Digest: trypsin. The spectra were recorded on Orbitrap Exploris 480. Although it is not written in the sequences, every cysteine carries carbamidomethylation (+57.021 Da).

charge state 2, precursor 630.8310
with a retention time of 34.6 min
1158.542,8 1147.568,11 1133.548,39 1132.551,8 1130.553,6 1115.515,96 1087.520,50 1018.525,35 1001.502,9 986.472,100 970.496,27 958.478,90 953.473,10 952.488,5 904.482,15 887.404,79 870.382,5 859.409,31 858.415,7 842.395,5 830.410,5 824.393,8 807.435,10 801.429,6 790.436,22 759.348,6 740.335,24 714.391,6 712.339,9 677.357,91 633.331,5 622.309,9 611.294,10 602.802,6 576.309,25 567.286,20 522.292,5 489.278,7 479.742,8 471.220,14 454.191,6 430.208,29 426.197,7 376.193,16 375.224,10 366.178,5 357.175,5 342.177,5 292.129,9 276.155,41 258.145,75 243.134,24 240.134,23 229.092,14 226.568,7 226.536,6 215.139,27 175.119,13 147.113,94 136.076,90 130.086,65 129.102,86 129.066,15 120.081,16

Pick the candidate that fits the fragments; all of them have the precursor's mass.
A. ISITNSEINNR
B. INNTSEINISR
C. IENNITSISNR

The peptide is IENNITSISNR (C).

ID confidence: 99%
Matched peaks: 175.119: y1, 376.193: y3, 489.278: y4, 576.309: y5, 677.357: y6, 790.436: y7, 904.482: y8, 1018.525: y9, 1147.568: y10, 243.134: b2, 357.175: b3, 471.220: b4, 1001.502: y9-17, 454.191: b4-17, 215.139: a2, 342.177: internal NNI